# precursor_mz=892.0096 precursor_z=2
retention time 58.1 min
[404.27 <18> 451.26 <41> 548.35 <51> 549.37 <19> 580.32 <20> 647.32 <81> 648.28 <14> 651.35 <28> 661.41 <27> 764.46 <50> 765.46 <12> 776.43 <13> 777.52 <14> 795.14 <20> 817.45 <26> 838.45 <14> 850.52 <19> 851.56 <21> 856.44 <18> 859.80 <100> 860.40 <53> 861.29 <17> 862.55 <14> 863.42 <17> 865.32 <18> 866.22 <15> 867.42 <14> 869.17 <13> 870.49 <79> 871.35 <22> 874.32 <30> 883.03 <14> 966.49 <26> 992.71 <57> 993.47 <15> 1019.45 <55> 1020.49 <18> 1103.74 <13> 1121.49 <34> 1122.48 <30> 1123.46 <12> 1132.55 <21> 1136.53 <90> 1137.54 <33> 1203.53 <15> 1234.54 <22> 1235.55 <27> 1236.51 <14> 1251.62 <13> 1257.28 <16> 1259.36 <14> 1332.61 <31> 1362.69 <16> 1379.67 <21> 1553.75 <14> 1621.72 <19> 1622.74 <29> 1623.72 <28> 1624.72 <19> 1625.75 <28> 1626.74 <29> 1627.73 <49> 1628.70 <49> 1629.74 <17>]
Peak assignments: y1 +K(tmtpro) (451.26), y2 +E (580.32), y3 +A (651.35), y4 +I (764.46), y6 +SD (966.49), y8 +GL (1136.53), y9 +D (1251.62), y10 +Q (1379.67), b1 +(tmtpro)-V (404.27), b3 +QD (647.32), b5 +GL (817.45), b7 +SD (1019.45), b8 +I (1132.55), b9 +A (1203.53), b10 +E (1332.61), y10-NH3 (1362.69), precursor-H2O^2+ (883.03), b3 13C (648.28), y4 13C (765.46), b7 13C (1020.49), y8 13C (1137.54)
ID: (tmtpro)-VQDGLSDIAEK(tmtpro)
Confidence: 0.99
Modified residues: a TMTpro tag on the N-terminus and a TMTpro tag on K11 | Elemental formula: C65[13C]14H133N15[15N]4O26 | Backbone bonds with an ion: 8 of 10 | Organism: Homo sapiens | Observed mass: 1782.005 Da | Order not fixed by the main ion series: G4-L5, S6-D7

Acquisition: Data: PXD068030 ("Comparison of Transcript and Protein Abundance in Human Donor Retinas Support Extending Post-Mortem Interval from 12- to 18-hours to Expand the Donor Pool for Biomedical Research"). The sample derives from Homo sapiens. Experimental condition: material: retina (macular punch inferior to fovea); mixed in multiplex: post-mortem interval 12 h and 18 h, 7 donors; fraction: high pH fraction 22% acetonitrile. Proteins were subjected to digestion with trypsin. The peptide ions were fragmented by CID; the mass spectrometer was Orbitrap Eclipse. Fragments were measured at unit resolution, so match them within 0.5 m/z.